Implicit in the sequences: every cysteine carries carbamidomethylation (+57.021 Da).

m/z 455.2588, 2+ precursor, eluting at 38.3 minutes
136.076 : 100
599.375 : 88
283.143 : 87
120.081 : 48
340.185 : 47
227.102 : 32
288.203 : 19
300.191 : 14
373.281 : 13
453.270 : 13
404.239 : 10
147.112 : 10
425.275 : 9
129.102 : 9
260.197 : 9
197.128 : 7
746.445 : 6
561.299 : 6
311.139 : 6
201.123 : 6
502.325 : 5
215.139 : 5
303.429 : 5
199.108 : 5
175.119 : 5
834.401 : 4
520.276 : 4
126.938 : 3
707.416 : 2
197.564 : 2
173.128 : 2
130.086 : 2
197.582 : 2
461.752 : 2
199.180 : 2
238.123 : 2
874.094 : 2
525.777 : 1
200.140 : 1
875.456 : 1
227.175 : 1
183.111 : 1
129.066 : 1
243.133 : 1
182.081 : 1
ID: YFPEIIK
Estimated confidence: confident, 99%
Modified residues: none
Formula: C46H68N8O11
Theoretical neutral mass: 908.5008 Da
Error: +2.5 ppm
Bonds covered: 6 of 6
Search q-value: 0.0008
Source protein: Isochorismatase domain-containing protein 2, mitochondrial (isoc2, A0A2B4SGT4)
Position in protein: 30-36
Residues whose order the peaks leave open: none
Peak assignments: F immonium (120.081), y(1)-H2O (129.102), y(1)-NH3 (130.086), Y immonium (136.076), y(1) (147.112), internal PE-CO (199.108), internal II-CO (199.180), internal EI-CO (215.139), internal PE (227.102), internal II (227.175), internal EI (243.133), y(2) (260.197), a(2) (283.143), y(5)(2+) (300.191), b(2) (311.139), internal PEI (340.185), y(3) (373.281), internal PEII (453.270), y(4) (502.325), y(5) (599.375), y(6) (746.445)

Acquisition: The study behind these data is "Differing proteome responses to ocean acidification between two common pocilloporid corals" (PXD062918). The specimen is from Stylophora pistillata. Sample conditions: material: whole body tissue; treatment: seawater pCO2 ~940 ppm; time: 62 days; medium: seawater at 28 C; method: Q Exactive HF, label-free. Peptides were generated by digestion with trypsin. Dissociation method: HCD.